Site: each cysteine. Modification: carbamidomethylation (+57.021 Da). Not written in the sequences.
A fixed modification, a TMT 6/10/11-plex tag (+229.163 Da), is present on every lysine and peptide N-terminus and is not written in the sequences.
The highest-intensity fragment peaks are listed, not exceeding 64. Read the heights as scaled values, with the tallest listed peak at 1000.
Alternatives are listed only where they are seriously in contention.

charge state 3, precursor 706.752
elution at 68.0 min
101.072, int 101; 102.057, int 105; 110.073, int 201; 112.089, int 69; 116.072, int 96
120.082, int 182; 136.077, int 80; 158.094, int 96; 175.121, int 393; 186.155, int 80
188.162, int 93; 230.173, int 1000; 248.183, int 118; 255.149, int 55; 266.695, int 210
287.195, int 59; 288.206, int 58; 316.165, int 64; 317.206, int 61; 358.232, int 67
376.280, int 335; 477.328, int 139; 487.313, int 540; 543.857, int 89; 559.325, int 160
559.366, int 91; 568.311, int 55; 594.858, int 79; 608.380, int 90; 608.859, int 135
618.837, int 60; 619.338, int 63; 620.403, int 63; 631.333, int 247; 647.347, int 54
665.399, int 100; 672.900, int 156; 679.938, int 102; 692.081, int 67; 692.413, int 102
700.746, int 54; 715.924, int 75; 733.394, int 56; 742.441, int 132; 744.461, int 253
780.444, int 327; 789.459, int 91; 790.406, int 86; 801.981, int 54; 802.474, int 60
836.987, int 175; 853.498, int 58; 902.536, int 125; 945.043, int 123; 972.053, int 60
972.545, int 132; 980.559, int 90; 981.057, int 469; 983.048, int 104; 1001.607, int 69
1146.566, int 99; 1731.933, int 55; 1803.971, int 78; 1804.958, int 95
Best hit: GAGTDEKVLTEIIASR - confident
Mods: only the fixed ones
Molecular formula: C86[13C]8H162N22[15N]2O30
Calculated mass: 2117.2098 Da
Matched intensity: 44%
Backbone bonds with an ion: 12 of 15
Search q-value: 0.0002
Neutral mass: 2117.234 Da
Residues the ladder does not order: G3-T4, I13-S15
Assignments: [(175.121, "y1"), (559.366, "y5"), (789.459, "y7"), (902.536, "y8"), (1001.607, "y9"), (679.938, "y10²⁺"), (744.461, "y11²⁺"), (801.981, "y12²⁺"), (287.195, "b1"), (358.232, "b2"), (631.333, "b5"), (559.325, "b7²⁺"), (608.859, "b8²⁺"), (665.399, "b9²⁺"), (715.924, "b10²⁺"), (780.444, "b11²⁺"), (836.987, "b12²⁺"), (158.094, "y1-NH3"), (316.165, "y3-NH3"), (700.746, "prec-H2O³⁺"), (102.057, "E immonium"), (112.089, "R-NH3 immonium"), (230.173, "whole tag")]

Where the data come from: Skin proteins extracted, FASP trypsin digestion, TMT 10-plex labelling, basic pH reversed-phase stage-tip fractionation into 12 fractions, LC-MS/MS on Q Exactive. Recorded for this sample: organism: Mus musculus; material: skin; treatment: vehicle (propylene glycol, ethanol, water); time: 1 week; fraction: 4. Proteolytic enzyme: trypsin. Instrument: Q Exactive, HCD.